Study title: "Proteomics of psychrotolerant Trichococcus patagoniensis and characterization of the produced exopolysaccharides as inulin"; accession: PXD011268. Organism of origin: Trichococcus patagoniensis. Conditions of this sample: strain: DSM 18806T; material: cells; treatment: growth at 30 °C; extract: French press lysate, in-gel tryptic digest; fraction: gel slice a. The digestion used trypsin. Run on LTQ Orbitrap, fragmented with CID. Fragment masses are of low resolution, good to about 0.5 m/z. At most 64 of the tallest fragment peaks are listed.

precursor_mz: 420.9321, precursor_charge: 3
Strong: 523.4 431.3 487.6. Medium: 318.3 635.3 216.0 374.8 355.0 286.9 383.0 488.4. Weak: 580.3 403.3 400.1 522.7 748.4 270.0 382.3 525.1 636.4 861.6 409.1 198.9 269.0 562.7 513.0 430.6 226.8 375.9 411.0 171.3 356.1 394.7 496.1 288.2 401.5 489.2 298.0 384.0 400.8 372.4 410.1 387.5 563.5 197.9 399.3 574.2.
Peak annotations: 216.0 is b2, 269.0 is b3-H2O, 286.9 is b3, 318.3 is y5++, 374.8 is y6++, 400.1 is b4, 430.6 is b8++, 431.3 is y7++, 487.6 is y8++ or b9++, 523.4 is y9++, 580.3 is y10++, 635.3 is y5, 636.4 is y5 iso1, 748.4 is y6, 861.6 is y7
Plausible peptides:
- TNAILLPHIIR (0.99)
Mods: none | Theoretical neutral mass: 1259.7714 Da | Mass error: +2.4 ppm | Explained intensity: 75% | Backbone bonds with an ion: 7 of 10 | Source protein: Aldehyde-alcohol dehydrogenase (C8U37_1337, A0A2T5I843)